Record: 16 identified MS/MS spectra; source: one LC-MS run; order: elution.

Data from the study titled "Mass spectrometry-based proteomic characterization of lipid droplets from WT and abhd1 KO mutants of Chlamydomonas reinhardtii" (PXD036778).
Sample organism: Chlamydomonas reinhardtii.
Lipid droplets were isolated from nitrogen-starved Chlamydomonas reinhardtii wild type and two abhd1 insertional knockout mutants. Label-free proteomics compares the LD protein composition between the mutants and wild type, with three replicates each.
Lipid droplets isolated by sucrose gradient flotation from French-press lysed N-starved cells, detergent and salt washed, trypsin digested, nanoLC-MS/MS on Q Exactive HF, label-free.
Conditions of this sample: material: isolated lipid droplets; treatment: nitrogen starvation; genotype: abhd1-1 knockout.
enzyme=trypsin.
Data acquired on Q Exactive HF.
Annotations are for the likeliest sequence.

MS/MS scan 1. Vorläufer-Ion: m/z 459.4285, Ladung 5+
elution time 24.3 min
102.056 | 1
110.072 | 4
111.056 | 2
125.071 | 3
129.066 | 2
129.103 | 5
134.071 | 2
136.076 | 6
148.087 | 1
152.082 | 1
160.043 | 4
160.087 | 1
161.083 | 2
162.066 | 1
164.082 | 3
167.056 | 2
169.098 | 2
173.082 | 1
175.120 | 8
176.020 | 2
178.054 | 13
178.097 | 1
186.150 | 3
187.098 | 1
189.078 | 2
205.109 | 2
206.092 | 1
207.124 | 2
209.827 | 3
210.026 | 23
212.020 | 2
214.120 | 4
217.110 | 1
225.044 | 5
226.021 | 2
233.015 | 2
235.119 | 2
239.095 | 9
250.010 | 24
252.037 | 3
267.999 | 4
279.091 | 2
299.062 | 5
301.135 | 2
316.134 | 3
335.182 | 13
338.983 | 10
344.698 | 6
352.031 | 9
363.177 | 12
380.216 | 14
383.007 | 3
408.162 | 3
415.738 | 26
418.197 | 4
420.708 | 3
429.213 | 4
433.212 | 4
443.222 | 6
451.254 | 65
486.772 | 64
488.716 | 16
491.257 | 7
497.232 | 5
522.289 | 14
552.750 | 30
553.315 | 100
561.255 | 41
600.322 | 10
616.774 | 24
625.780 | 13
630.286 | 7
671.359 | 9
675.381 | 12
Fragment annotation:
  175.12 y(1) +R
  344.70 y(6)²⁺
  380.22 y(7)²⁺ +A
  415.74 y(8)²⁺ +A
  451.25 y(9)²⁺ +A
  486.77 y(10)²⁺ +A
  522.29 y(11)²⁺ +A
  625.78 b(10)²⁺
  600.32 y(5)-NH3
  671.36 y(6)-NH3
  488.72 b(8)-H2O²⁺
  552.75 b(9)-H2O²⁺
  616.77 b(10)-H2O²⁺
  102.06 a(1)
  214.12 int AAA
  110.07 imm H
Match: EQEGHRQEQQAAAAAAASQRR (prob. 90%)

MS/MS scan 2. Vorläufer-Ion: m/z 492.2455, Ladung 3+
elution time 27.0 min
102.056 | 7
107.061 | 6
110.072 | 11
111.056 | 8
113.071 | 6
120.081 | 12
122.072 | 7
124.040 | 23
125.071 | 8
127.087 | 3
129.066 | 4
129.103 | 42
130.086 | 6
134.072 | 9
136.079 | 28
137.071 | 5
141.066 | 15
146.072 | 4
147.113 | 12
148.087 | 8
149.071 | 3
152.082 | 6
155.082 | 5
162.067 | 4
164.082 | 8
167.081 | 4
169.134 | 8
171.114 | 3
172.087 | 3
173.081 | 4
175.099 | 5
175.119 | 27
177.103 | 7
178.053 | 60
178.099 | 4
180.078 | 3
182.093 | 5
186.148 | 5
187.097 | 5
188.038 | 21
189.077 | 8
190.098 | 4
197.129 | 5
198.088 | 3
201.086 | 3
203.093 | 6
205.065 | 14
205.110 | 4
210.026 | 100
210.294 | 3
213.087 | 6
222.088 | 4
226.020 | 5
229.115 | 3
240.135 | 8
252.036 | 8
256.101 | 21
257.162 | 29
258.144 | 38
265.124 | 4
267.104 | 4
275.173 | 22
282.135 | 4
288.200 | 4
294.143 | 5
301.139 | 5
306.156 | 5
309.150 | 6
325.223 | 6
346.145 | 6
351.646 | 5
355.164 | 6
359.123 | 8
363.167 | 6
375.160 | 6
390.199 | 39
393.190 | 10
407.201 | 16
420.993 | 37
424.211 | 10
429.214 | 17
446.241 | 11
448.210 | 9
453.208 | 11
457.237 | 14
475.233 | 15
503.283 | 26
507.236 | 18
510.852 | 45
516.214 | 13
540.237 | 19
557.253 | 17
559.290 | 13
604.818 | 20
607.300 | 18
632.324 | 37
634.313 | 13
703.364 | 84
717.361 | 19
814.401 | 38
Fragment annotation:
  147.11 y(1) +K
  275.17 y(2) +Q
  390.20 y(3) +D
  503.28 y(4) +I
  632.32 y(5) +E
  703.36 y(6) +A
  205.07 b(2) +GM(ox)
  516.21 b(5) +DPV
  129.10 y(1)-H2O
  130.09 y(1)-NH3
  257.16 y(2)-H2O
  258.14 y(2)-NH3
  814.40 y(7)-NH3
  141.07 b(2)-CH4SO
  325.22 int PVK
  102.06 imm E
Match: GM(ox)DPVKQAEIDQK (prob. 99%)

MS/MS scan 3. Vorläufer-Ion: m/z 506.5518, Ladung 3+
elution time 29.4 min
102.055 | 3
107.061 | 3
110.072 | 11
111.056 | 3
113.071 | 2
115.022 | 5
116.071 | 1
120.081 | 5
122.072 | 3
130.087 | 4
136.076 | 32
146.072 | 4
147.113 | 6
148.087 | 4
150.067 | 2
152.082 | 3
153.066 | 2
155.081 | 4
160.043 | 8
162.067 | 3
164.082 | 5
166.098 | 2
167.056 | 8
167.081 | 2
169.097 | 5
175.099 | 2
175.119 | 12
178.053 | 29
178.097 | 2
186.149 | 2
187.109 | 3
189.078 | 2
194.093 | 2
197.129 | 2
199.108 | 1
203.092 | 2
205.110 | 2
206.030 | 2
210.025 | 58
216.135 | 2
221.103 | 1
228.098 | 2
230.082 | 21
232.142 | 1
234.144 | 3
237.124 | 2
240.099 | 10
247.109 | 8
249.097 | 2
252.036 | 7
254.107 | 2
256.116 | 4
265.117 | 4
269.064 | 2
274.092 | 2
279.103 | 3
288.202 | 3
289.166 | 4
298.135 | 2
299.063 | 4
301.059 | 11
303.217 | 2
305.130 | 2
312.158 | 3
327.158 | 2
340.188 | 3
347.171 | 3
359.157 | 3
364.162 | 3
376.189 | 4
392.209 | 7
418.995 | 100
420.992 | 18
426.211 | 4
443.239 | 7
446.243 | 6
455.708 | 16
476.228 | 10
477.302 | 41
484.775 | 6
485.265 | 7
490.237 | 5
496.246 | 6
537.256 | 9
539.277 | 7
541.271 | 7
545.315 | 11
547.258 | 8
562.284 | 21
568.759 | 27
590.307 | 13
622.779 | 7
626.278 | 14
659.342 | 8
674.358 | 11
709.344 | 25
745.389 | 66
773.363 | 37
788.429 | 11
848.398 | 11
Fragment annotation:
  147.11 y(1) +K
  234.14 y(2) +S
  626.28 y(6)
  773.36 y(7) +F
  455.71 y(8)²⁺ +H
  568.76 y(10)²⁺ +PE
  130.09 y(1)-NH3
  216.14 y(2)-H2O
  562.28 y(6)-CH4SO
  305.13 y(6)-NH3²⁺
  247.11 b(2)-CH4SO
  102.06 imm E
  110.07 imm H
  120.08 imm F
  136.08 imm Y
Match: YM(ox)APEHFSGTM(ox)SK (prob. 99%)

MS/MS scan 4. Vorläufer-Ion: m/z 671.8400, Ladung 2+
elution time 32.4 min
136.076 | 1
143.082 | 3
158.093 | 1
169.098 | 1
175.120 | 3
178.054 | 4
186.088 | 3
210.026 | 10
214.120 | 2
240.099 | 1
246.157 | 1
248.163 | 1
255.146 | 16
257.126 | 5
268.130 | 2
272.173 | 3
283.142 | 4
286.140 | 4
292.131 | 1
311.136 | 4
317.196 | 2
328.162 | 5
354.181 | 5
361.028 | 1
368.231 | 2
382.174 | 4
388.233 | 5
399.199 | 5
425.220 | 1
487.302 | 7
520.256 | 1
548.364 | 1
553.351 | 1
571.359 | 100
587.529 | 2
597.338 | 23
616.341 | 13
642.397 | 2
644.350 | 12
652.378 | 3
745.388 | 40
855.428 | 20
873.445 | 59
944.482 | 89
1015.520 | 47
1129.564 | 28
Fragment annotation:
  175.12 y(1) +R
  246.16 y(2) +A
  317.20 y(3) +A
  388.23 y(4) +A
  487.30 y(5) +V
  616.34 y(6) +E
  745.39 y(7) +E
  873.45 y(8) +Q
  944.48 y(9) +A
  1015.52 y(10) +A
  1129.56 y(11) +N
  143.08 b(2) +AA
  214.12 b(3) +A
  328.16 b(4) +N
  399.20 b(5) +A
  158.09 y(1)-NH3
  855.43 y(8)-H2O
  311.14 b(4)-NH3
  382.17 b(5)-NH3
  186.09 int AN
  257.13 int AAN
Match: AAANAAQEEVAAAR (prob. 99%)

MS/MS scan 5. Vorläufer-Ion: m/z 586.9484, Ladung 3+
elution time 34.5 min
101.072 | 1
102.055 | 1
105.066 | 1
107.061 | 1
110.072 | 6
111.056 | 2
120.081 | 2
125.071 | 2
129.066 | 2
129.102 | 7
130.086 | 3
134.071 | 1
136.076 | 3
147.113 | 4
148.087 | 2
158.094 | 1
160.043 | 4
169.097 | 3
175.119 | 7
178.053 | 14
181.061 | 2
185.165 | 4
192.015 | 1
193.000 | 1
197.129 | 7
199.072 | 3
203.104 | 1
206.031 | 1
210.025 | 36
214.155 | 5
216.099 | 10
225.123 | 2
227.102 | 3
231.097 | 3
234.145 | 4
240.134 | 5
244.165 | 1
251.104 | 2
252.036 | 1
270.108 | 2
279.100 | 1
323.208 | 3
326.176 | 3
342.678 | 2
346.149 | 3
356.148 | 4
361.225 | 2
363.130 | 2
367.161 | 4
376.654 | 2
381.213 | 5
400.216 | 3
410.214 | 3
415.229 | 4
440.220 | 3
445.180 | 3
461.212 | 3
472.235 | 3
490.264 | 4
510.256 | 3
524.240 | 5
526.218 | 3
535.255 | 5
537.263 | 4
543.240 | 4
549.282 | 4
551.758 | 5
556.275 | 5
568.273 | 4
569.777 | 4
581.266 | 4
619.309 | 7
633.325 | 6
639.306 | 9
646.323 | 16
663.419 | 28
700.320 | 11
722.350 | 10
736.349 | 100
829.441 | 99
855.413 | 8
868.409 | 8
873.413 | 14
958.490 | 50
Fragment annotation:
  147.11 y(1) +K
  234.15 y(2) +S
  381.21 y(3) +F
  510.26 y(4) +E
  639.31 y(5) +E
  736.35 y(6) +P
  873.41 y(7) +H
  551.76 y(9)²⁺ +TQ
  472.24 b(4)
  129.10 y(1)-H2O
  130.09 y(1)-NH3
  855.41 y(7)-H2O
  543.24 y(9)-NH3²⁺
  700.32 y(12)-NH3²⁺
  225.12 b(2)-NH3
  326.18 b(3)-NH3
  568.27 b(5)-H2O
  868.41 b(8)-H2O
  101.07 a(1)
  214.16 a(2)
  581.27 parent-NH3³⁺
  356.15 int PEE
  102.06 imm E
  110.07 imm H
  120.08 imm F
Match: QLTENATQHPEEFSK (prob. 99%)

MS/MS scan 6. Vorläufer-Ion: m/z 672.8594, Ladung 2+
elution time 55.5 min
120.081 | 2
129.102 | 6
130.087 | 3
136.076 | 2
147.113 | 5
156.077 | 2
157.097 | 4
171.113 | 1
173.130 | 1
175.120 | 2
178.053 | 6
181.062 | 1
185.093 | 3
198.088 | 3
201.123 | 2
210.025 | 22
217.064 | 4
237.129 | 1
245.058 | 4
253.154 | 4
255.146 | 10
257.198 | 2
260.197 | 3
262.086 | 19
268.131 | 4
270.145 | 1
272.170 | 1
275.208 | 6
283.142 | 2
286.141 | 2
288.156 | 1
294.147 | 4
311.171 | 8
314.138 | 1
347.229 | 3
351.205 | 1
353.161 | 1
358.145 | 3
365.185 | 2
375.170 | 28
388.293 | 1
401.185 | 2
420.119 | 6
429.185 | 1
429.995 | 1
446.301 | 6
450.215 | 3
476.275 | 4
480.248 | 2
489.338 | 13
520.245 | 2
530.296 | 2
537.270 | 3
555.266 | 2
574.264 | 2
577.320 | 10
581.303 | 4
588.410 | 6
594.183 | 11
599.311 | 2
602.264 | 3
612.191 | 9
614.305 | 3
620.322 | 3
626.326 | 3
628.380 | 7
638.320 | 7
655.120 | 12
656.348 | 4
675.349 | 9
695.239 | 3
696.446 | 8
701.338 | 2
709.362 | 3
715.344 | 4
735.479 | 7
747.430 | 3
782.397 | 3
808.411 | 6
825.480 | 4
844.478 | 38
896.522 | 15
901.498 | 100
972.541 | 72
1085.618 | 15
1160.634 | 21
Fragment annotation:
  147.11 y(1) +K
  260.20 y(2) +I
  446.30 y(4) +SV
  696.45 y(6) +HL
  825.48 y(7) +E
  896.52 y(8) +A
  530.30 y(9)²⁺ +Y
  1160.63 y(10) +T
  185.09 b(2) +SP
  286.14 b(3) +T
  520.25 b(5) +YA
  450.22 b(8)²⁺ +EHL
  129.10 y(1)-H2O
  130.09 y(1)-NH3
  268.13 b(3)-H2O
  157.10 a(2)
  136.08 imm Y
Match: SPTYAEHLSVIK (prob. 90%)
Another precursor seems to contribute: M(ox)NLAGPGLTETVK [z=2] - b(2) 262.09, y(3) 347.23, b(3) 375.17, y(4) 476.28, y(5) 577.32, y(7) 747.43, y(8) 844.48, y(9) 901.50, y(10) 972.54, y(11) 1085.62

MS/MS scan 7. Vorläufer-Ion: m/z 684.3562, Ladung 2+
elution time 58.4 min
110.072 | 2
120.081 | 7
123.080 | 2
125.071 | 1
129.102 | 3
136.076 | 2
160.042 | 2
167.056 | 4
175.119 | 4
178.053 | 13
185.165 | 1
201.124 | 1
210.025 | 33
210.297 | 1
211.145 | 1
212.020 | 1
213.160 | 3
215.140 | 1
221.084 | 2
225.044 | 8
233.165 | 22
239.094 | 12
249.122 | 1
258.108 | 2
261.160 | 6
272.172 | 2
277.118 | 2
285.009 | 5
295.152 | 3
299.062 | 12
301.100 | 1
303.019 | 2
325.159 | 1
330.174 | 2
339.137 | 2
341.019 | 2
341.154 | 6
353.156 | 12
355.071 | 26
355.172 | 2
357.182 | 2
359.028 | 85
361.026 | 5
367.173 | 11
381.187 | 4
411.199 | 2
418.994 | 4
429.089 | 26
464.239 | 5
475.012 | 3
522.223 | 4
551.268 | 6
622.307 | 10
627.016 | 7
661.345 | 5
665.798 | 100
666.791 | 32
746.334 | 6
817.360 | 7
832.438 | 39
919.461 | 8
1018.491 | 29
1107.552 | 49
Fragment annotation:
  464.24 y(4)
  551.27 y(5) +S
  622.31 y(6) +A
  832.44 y(8) +PL
  919.46 y(9) +S
  1107.55 y(11) +ST
  261.16 b(2) +FI
  129.10 y(1)-H2O
  233.17 a(2)
  120.08 imm F
Match: FISTSPLASTESK (prob. 99%)

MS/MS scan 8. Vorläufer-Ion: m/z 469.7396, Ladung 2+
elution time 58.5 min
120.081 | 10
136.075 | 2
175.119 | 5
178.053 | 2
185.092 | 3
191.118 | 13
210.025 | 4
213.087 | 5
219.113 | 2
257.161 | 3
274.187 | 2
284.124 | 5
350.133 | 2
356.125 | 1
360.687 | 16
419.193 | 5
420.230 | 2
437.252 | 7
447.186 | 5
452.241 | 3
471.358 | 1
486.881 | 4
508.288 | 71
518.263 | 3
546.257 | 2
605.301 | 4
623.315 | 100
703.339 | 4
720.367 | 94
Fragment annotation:
  175.12 y(1) +R
  274.19 y(2) +V
  437.25 y(3) +Y
  508.29 y(4) +A
  623.32 y(5) +D
  720.37 y(6) +P
  360.69 y(6)²⁺
  219.11 b(2) +AF
  257.16 y(2)-NH3
  605.30 y(5)-H2O
  703.34 y(6)-NH3
  191.12 a(2)
  185.09 int PD-CO
  213.09 int PD
  284.12 int PDA
  350.13 int DAY
  447.19 int PDAY
  546.26 int PDAYV
  120.08 imm F
  136.08 imm Y
Match: AFPDAYVR (prob. 99%)

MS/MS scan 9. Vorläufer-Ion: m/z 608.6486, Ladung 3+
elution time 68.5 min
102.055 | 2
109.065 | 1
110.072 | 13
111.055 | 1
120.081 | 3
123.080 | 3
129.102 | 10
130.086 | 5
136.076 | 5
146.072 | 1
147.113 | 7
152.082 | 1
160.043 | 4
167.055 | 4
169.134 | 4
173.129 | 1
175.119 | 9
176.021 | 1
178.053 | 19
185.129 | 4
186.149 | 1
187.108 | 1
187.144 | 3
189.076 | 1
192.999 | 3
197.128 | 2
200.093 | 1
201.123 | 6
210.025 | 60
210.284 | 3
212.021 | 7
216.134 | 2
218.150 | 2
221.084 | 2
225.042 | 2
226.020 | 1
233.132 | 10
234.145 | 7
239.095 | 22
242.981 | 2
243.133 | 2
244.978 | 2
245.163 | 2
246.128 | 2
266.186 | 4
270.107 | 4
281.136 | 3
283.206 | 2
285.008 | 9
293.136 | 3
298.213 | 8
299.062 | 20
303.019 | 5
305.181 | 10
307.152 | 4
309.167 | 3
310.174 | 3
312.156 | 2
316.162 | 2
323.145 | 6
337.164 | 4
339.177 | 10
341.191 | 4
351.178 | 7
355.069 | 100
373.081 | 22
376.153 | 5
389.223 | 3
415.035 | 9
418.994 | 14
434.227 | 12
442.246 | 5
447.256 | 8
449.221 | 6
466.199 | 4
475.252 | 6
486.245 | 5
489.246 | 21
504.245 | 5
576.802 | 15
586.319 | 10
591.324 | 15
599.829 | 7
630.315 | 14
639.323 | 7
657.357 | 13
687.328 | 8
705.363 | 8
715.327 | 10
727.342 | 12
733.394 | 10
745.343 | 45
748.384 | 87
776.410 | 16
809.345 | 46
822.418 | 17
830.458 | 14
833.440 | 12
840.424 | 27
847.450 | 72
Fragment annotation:
  147.11 y(1) +K
  234.15 y(2) +S
  305.18 y(3) +A
  434.23 y(4) +E
  748.38 y(7) +SNL
  847.45 y(8) +V
  599.83 y(11)²⁺ +TIH
  376.15 b(3) +M(ox)LD
  727.34 b(6) +HLT
  840.42 b(7) +I
  489.25 b(8)²⁺ +H
  639.32 b(11)²⁺ +VSN
  129.10 y(1)-H2O
  130.09 y(1)-NH3
  216.13 y(2)-H2O
  197.13 b(2)-CH4SO
  312.16 b(3)-CH4SO
  822.42 b(7)-H2O
  630.32 b(11)-H2O²⁺
  233.13 a(2)
  102.06 imm E
  110.07 imm H
Match: M(ox)LDHLTIHVSNLEASK (prob. 99%)

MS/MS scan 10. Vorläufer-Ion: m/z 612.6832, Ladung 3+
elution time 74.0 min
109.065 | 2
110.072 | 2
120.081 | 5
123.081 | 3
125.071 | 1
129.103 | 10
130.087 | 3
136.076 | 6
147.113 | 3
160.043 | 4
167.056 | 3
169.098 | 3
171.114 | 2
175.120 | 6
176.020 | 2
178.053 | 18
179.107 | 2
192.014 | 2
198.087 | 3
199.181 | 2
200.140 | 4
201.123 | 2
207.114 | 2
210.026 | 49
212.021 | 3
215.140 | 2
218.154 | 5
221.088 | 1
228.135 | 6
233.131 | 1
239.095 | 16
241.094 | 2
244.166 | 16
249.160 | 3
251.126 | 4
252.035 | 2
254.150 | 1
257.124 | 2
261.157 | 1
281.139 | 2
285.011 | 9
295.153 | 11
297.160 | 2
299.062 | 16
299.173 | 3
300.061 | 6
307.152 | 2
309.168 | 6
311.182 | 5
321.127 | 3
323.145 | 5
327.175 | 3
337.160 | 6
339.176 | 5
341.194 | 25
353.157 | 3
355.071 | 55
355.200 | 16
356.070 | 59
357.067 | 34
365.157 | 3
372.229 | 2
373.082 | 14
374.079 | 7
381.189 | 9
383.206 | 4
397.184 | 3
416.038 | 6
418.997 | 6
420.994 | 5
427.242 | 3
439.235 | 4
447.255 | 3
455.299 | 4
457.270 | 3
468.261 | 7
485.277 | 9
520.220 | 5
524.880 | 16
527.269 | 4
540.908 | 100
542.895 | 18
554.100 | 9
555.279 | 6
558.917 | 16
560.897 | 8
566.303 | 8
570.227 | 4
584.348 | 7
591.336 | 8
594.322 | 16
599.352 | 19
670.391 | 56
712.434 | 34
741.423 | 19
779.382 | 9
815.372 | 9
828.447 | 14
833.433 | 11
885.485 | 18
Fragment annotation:
  147.11 y(1) +K
  244.17 y(2) +P
  372.23 y(3) +Q
  599.35 y(5) +NI
  670.39 y(6) +A
  741.42 y(7) +A
  828.45 y(8) +S
  885.49 y(9) +G
  485.28 b(5)
  712.43 b(7) +KV
  129.10 y(1)-H2O
  130.09 y(1)-NH3
  355.20 y(3)-NH3
  257.12 int AAN
  299.17 int ANI
  455.30 int NIKV
Match: SGINIKVPAAGSAANIQPK (prob. 99%)

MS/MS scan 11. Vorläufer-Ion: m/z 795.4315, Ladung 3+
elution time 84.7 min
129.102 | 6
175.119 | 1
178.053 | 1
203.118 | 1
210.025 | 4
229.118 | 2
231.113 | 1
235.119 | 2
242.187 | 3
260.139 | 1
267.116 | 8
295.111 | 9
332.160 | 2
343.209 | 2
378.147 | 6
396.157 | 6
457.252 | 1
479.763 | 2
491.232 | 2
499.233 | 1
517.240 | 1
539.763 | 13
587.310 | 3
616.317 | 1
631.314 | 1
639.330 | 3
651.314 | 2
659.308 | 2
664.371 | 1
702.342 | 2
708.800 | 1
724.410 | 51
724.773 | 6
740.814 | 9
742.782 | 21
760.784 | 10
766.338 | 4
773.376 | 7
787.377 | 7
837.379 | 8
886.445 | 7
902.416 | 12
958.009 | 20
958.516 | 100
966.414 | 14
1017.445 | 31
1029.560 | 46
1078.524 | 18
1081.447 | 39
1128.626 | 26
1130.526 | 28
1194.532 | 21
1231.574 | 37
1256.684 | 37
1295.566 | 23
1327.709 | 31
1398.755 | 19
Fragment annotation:
  175.12 y(1) +R
  343.21 y(3) +PA
  457.25 y(4) +N
  724.41 y(7) +PGI
  958.52 y(9) +PH
  479.76 y(9)²⁺
  1029.56 y(10) +A
  1327.71 y(14)
  664.37 y(14)²⁺
  1398.76 y(15) +A
  958.01 y(21)²⁺
  229.12 b(2) +LD
  1128.63 b(12)
  1256.68 b(14) +GA
  235.12 int PH
  242.19 int LK
  517.24 int PGAGSF
  616.32 int PHPGIN
Match: LDLKPGAGSFAAGAVAPHPGINPAR (prob. 99%)
Another precursor seems to contribute: M(ox)FTLDEADEM(ox)LSR [z=2] - b(2) 295.11, b(3) 396.16, y(5) 651.31, y(6) 766.34, y(7) 837.38, y(8) 966.41, y(9) 1081.45, y(10) 1194.53

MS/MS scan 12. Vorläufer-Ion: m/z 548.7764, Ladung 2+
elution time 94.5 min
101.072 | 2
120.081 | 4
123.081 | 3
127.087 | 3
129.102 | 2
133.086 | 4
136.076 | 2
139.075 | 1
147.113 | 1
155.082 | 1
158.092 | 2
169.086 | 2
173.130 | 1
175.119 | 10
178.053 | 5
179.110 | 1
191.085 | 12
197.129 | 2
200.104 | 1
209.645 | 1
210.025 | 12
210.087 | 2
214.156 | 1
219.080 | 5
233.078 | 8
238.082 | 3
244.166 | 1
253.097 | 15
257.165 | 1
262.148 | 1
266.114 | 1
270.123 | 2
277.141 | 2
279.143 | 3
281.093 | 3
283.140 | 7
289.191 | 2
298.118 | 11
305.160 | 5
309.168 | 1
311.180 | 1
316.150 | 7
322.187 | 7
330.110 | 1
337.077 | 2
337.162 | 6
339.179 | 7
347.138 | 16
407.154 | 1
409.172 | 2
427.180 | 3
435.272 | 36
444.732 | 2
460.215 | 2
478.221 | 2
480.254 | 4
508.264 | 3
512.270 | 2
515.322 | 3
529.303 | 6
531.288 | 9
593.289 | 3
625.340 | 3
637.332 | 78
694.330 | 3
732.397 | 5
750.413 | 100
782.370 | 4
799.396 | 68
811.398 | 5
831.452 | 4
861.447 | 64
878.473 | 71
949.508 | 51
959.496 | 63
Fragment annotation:
  175.12 y(1) +R
  322.19 y(2) +F
  435.27 y(3) +L
  637.33 y(5) +SD
  750.41 y(6) +L
  878.47 y(7) +Q
  949.51 y(8) +A
  219.08 b(2) +M(ox)A
  347.14 b(3) +Q
  158.09 y(1)-NH3
  305.16 y(2)-NH3
  732.40 y(6)-H2O
  861.45 y(7)-NH3
  155.08 b(2)-CH4SO
  283.14 b(3)-CH4SO
  330.11 b(3)-NH3
  191.09 a(2)
  200.10 int AQ
  316.15 int LSD
  101.07 imm Q
  120.08 imm F
Match: M(ox)AQLSDLFR (prob. 99%)

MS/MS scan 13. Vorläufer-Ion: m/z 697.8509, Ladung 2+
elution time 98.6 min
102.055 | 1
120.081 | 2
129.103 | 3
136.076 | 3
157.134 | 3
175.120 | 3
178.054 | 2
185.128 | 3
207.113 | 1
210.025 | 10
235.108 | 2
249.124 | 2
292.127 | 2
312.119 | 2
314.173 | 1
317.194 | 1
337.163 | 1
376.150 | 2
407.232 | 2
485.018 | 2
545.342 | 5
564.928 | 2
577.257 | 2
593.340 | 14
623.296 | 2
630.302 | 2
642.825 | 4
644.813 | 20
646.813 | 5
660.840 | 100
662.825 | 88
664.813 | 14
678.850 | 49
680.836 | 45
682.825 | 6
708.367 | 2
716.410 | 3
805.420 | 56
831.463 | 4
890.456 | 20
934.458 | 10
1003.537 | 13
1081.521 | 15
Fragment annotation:
  175.12 y(1) +R
  317.19 y(3) +AA
  593.34 y(5) +YI
  708.37 y(6) +D
  805.42 y(7) +P
  934.46 y(8) +E
  1081.52 y(9) +F
  185.13 b(2) +AL
  314.17 b(3) +E
  157.13 a(2)
  376.15 int PDY
  102.06 imm E
  120.08 imm F
  136.08 imm Y
Match: ALEFEPDYIAAR (prob. 99%)
Another precursor seems to contribute: AYGVLTEDGISLR [z=2] - b(2) 235.11, b(3) 292.13, y(5) 545.34, y(8) 890.46, y(9) 1003.54

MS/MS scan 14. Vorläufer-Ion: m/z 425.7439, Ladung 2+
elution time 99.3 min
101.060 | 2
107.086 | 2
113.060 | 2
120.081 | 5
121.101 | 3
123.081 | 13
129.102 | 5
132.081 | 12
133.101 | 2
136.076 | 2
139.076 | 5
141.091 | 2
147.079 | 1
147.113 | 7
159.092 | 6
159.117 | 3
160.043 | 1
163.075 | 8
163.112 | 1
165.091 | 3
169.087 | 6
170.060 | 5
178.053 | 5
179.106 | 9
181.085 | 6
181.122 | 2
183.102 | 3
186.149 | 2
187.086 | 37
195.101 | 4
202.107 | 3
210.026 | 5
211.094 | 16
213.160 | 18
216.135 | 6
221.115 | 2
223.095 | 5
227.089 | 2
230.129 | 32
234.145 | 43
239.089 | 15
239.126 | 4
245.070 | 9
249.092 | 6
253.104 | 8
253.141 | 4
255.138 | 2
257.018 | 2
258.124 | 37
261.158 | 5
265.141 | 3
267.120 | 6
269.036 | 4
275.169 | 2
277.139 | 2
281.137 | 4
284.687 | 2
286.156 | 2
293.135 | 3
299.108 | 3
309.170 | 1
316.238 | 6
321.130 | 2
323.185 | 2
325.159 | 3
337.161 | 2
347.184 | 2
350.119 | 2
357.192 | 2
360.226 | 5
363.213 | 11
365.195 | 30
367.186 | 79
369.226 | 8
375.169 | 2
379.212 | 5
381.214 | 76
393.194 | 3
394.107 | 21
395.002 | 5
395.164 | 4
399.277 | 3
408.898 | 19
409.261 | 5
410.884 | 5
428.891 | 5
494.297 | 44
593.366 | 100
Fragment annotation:
  147.11 y(1) +K
  234.15 y(2) +S
  381.21 y(3) +F
  494.30 y(4) +L
  593.37 y(5) +V
  258.12 b(2) +AW
  357.19 b(3) +V
  129.10 y(1)-H2O
  216.14 y(2)-H2O
  230.13 a(2)
  213.16 int VL
  261.16 int LF
  286.16 int WV
  360.23 int VLF
  120.08 imm F
  159.09 imm W
Match: AWVLFSK (prob. 99%)

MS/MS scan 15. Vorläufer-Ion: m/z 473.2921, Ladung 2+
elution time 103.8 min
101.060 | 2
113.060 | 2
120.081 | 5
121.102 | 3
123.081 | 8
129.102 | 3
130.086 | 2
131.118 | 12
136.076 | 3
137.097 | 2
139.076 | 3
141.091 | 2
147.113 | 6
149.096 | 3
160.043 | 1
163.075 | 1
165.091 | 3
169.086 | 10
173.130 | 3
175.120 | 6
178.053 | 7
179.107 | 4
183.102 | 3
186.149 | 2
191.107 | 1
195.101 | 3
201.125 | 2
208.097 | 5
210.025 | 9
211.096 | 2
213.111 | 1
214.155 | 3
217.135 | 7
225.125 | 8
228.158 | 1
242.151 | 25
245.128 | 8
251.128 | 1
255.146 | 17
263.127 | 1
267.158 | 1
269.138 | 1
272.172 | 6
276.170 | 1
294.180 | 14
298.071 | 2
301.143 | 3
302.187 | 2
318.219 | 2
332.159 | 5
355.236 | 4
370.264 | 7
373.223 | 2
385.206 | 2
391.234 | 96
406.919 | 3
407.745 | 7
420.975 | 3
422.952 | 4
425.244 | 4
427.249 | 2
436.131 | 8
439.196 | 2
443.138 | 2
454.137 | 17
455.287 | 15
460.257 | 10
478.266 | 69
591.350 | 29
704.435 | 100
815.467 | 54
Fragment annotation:
  147.11 y(1) +K
  294.18 y(2) +F
  391.23 y(3) +P
  478.27 y(4) +S
  591.35 y(5) +L
  704.44 y(6) +L
  242.15 b(2) +LQ
  355.24 b(3) +L
  129.10 y(1)-H2O
  130.09 y(1)-NH3
  276.17 y(2)-H2O
  373.22 y(3)-H2O
  460.26 y(4)-H2O
  815.47 y(7)-NH3
  407.75 y(7)-H2O²⁺
  225.13 b(2)-NH3
  214.16 a(2)
  173.13 int LS-CO
  201.13 int LS
  217.14 int PF-CO
  245.13 int PF
  332.16 int SPF
  120.08 imm F
Match: LQLLSPFK (prob. 99%)

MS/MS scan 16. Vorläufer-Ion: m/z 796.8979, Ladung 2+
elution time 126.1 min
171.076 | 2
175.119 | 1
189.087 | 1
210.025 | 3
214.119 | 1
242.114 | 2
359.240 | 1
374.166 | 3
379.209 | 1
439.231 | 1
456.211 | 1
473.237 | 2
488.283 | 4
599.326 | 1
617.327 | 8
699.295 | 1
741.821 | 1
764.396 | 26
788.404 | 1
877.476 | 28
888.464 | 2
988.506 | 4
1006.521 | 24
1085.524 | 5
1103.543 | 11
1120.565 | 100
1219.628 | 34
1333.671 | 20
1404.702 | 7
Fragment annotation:
  175.12 y(1) +R
  359.24 y(3) +IA
  488.28 y(4) +E
  617.33 y(5) +E
  764.40 y(6) +F
  877.48 y(7) +L
  1006.52 y(8) +E
  1120.57 y(9) +N
  1219.63 y(10) +V
  1333.67 y(11) +N
  1404.70 y(12) +A
  189.09 b(2) +TS
  374.17 b(4) +AN
  473.24 b(5) +V
  988.51 y(8)-H2O
  1103.54 y(9)-NH3
  171.08 b(2)-H2O
  242.11 b(3)-H2O
  456.21 b(5)-NH3
  699.30 b(7)-NH3
  214.12 int NV
Match: TSANVNELFEEIAR (prob. 99%)